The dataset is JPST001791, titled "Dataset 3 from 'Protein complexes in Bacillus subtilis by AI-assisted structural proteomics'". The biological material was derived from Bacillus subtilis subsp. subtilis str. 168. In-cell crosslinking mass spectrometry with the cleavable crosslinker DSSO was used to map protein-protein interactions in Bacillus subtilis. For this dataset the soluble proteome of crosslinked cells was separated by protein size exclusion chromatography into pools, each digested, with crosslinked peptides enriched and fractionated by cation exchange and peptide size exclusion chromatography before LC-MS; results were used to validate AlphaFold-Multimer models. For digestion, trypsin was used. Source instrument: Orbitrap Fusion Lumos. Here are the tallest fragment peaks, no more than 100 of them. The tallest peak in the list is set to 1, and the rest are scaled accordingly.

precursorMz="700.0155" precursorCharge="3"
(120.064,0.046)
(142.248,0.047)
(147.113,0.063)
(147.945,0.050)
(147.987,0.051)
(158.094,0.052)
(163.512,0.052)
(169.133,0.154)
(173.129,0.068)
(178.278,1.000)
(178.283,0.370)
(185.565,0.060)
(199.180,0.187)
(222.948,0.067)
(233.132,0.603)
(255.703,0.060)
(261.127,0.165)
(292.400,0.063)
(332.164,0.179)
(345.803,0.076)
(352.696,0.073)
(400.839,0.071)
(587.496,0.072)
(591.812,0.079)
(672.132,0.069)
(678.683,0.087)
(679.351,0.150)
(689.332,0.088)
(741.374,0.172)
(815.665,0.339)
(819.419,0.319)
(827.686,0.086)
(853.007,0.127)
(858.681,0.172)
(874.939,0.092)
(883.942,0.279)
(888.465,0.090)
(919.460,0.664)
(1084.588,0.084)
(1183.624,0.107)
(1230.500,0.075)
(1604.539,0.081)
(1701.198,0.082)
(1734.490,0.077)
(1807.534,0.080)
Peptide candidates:
1. M(+15.99)IAEGVANNPHAELVLM(+15.99)EK 0.90
Formula: C89H148N24O30S2; Theoretical neutral mass: 2097.0235 Da; Mass error: +0.6 ppm; Bonds covered: 6 of 18; From protein: Uncharacterized oxidoreductase YuxG (yuxG, P40747); Position in protein: 173-191; Observed mass: 2097.025 Da; Residues whose order the peaks leave open: M1-I2, G5-V6, A7-N9, P10-E18
Peak identities: 147.113 = y1, 233.132 = a2, 261.127 = b2, 332.164 = b3, 591.812 = y10++, 678.683 = p-CH4SO+++, 741.374 = y13++, 819.419 = y15++, 874.939 = y16-H2O++, 883.942 = y16++, 919.460 = y17++